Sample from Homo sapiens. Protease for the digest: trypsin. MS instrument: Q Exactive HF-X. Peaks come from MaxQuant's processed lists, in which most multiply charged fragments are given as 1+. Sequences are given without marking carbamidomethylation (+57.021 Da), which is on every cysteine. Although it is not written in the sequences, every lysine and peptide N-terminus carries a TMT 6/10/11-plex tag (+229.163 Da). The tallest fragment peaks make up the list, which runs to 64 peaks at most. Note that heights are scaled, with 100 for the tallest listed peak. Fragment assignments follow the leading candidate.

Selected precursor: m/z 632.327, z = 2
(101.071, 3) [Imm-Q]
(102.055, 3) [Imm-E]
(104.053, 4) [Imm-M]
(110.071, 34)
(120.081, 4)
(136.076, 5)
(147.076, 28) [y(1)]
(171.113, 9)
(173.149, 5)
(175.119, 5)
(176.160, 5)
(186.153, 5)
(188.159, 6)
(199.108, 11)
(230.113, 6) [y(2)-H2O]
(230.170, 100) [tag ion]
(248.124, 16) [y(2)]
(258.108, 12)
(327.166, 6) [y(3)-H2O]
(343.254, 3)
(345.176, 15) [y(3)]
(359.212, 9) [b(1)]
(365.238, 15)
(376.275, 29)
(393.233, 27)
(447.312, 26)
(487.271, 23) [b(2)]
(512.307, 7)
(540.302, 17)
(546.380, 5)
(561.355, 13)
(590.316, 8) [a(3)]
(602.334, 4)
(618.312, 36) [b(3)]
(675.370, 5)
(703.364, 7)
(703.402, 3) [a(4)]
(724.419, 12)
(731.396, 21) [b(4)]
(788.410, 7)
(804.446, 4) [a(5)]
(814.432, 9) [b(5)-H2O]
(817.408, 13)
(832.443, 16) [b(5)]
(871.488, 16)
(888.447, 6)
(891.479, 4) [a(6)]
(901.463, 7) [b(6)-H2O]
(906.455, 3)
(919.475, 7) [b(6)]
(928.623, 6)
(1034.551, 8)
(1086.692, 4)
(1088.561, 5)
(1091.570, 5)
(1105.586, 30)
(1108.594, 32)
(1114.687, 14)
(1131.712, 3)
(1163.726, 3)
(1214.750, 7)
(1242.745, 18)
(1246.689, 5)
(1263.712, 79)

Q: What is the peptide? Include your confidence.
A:
#1 EQMLTSPTQ: very high, 99%

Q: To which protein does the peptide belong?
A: Acylglycerol kinase, mitochondrial (AGK, Q53H12), residues 414 to 422.

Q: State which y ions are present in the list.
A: y1, y2 and y3.